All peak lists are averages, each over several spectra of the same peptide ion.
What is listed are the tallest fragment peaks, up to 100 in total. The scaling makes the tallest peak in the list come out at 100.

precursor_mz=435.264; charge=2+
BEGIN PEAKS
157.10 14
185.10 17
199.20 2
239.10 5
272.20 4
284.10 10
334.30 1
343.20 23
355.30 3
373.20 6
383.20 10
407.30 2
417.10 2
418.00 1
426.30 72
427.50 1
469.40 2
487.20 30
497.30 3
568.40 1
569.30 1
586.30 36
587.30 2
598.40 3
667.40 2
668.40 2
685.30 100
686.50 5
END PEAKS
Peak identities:
| m/z | ion |
|---|---|
| 272.20 | y2 +PR |
| 373.20 | y3 +T |
| 487.20 | y4 +N |
| 586.30 | y5 +V |
| 685.30 | y6 +V |
| 343.20 | y6++ |
| 185.10 | b2 +AI |
| 284.10 | b3 +V |
| 383.20 | b4 +V |
| 497.30 | b5 +N |
| 598.40 | b6 +T |
| 157.10 | a2 or y1-H2O |
| 426.30 | precursor-H2O++ |
| 587.30 | y5 13C |
Proposed peptides:
* AIVVNTPR	99%
Modifications: none
Formula: C38H68N12O11
Calculated monoisotopic mass: 868.5131 Da
Cleavages seen: 5 of 7
From protein: eIF-2-alpha kinase activator gcn1 (gcn1, Q10105)
Location: 1891-1898
Taxon: Schizosaccharomyces pombe

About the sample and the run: This sample is of Schizosaccharomyces pombe origin. Fragmentation | CID. Fragments were measured at unit resolution, so match them within 0.5 m/z.